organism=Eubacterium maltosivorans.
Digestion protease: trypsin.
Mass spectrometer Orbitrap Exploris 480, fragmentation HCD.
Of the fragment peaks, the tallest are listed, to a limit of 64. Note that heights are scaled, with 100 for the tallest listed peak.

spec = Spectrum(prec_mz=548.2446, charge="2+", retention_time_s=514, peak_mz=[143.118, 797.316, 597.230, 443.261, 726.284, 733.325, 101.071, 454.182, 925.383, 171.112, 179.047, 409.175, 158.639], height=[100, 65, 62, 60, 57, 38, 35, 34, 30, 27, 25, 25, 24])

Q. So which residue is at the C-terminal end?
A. Lysine, symbol K.

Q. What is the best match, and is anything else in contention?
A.
1) GLQAEGMM(ox)DK (0.90)
2) GLQAEGM(ox)MDK (0.10)
Localization is not certain.

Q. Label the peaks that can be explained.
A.
- 101.071: imm Q
- 143.118: a2
- 171.112: b2
- 409.175: y3
- 454.182: y8-H2O^2+
- 597.230: y5
- 726.284: y6
- 797.316: y7
- 925.383: y8

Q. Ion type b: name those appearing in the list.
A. b2.